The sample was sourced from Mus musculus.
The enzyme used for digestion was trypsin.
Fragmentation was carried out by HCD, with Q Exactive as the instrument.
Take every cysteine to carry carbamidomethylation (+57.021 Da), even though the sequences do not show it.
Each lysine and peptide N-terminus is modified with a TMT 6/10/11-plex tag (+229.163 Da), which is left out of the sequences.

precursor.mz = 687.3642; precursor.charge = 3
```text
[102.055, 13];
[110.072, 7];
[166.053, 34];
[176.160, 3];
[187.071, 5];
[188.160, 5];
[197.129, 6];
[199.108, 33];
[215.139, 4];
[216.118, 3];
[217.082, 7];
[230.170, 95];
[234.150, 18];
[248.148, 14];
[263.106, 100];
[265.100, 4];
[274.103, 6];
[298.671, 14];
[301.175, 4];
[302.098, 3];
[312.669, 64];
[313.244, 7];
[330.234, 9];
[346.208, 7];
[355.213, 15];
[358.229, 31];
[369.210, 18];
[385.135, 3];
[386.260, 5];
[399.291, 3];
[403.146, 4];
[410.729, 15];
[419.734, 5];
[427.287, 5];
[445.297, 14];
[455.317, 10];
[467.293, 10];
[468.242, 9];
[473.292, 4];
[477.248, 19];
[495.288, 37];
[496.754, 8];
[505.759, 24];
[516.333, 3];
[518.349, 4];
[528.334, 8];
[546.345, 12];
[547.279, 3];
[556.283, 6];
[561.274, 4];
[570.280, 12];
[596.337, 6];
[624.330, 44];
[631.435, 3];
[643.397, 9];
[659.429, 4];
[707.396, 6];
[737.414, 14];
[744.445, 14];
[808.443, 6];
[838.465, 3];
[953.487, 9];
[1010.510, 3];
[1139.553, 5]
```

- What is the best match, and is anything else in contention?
  * QHEITDGEITSKPM[Oxidation] (98%)

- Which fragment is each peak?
  166.05 y1, 263.11 y2, 707.40 y4, 808.44 y5, 358.23 b1, 495.29 b2, 248.15 b2²⁺, 624.33 b3, 312.67 b3²⁺, 737.41 b4, 369.21 b4²⁺, 838.47 b5, 419.73 b5²⁺, 953.49 b6, 477.25 b6²⁺, 1010.51 b7, 505.76 b7²⁺, 1139.55 b8, 570.28 b8²⁺, 199.11 y2-CH4SO, 643.40 y4-CH4SO, 744.45 y5-CH4SO, 410.73 b5-H2O²⁺, 468.24 b6-H2O²⁺, 496.75 b7-H2O²⁺, 561.27 b8-H2O²⁺, 330.23 a1, 467.29 a2, 596.34 a3, 187.07 internal GE, 197.13 internal IT-H2O, 215.14 internal IT, 217.08 internal TD, 274.10 internal TDG, 302.10 internal DGE, 403.15 internal TDGE, 427.29 internal SK-H2O, 445.30 internal SK, 455.32 internal KP, 528.33 internal TSK-H2O, 546.35 internal TSK, 659.43 internal ITSK, 102.06 imm. E, 110.07 imm. H, 230.17 tag ion